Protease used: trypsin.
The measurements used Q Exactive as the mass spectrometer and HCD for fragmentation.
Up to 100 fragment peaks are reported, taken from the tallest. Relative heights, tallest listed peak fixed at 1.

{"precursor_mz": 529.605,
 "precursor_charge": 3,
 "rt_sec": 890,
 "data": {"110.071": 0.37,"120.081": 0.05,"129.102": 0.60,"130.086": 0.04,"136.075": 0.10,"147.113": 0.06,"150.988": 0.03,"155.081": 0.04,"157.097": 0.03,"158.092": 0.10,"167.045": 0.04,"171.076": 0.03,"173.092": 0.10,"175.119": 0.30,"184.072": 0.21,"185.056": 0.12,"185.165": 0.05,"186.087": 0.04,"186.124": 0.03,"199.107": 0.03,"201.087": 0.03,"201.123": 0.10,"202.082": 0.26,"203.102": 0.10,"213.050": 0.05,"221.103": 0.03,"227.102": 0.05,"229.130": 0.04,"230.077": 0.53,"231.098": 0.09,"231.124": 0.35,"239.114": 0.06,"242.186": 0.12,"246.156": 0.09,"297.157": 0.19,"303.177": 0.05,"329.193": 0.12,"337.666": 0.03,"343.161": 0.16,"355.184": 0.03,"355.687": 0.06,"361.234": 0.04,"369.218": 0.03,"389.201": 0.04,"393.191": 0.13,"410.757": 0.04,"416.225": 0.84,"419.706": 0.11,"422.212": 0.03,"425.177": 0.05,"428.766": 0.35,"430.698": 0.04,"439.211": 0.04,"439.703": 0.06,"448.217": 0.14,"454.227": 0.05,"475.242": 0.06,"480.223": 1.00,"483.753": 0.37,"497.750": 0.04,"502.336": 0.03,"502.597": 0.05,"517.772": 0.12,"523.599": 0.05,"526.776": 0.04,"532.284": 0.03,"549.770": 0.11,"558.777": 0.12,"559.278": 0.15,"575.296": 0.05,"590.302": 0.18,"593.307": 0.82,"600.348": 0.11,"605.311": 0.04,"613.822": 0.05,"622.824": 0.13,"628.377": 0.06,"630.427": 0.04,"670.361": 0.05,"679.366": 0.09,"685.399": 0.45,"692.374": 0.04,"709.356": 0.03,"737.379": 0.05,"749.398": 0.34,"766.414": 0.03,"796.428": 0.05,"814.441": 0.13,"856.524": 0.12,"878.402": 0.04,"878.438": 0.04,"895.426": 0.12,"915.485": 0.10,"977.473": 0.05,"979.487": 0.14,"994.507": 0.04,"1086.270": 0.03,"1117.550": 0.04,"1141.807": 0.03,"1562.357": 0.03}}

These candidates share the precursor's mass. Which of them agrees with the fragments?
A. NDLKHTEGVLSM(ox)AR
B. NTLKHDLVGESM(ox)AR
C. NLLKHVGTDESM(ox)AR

NDLKHTEGVLSM(ox)AR (A). Matched b and y fragment ions: 21 for A, 7 for B and 4 for C.

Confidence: 99%
Ions assigned: 175.119 [y1+ +R], 246.156 [y2+ +A], 393.191 [y3+ +M(ox)], 480.223 [y4+ +S], 593.307 [y5+ +L], 297.157 [y5++], 692.374 [y6+ +V], 749.398 [y7+ +G], 878.438 [y8+ +E], 979.487 [y9+ +T], 558.777 [y10++ +H], 622.824 [y11++ +K], 679.366 [y12++ +L], 230.077 [b2+ +ND], 343.161 [b3+ +L], 709.356 [b6+ +KHT], 355.184 [b6++], 419.706 [b7++ +E], 895.426 [b8+ +G], 448.217 [b8++], 497.750 [b9++ +V], 158.092 [y1-NH3+], 229.130 [y2-NH3+], 329.193 [y3-CH4SO+], 416.225 [y4-CH4SO+], 575.296 [y5-H2O+], 628.377 [y6-CH4SO+], 685.399 [y7-CH4SO+], 814.441 [y8-CH4SO+], 915.485 [y9-CH4SO+], 526.776 [y10-CH4SO++], 549.770 [y10-H2O++], 613.822 [y11-H2O++], 670.361 [y12-H2O++], 213.050 [b2-NH3+], 454.227 [b4-NH3+], 590.302 [b5-H2O+], 878.402 [b8-NH3+], 439.211 [b8-H2O++], 439.703 [b8-NH3++], 977.473 [b9-NH3+], 202.082 [a2+], 523.599 [p-H2O+++], 129.102 [internal-GV-CO], 157.097 [internal-GV], 201.123 [internal-LS], 203.102 [internal-TE-CO], 221.103 [internal-HT-H2O], 231.098 [internal-TE], 239.114 [internal-HT], 242.186 [internal-LK], 425.177 [internal-HTEG], 110.071 [imm. H], 559.278 [y10++ isotope]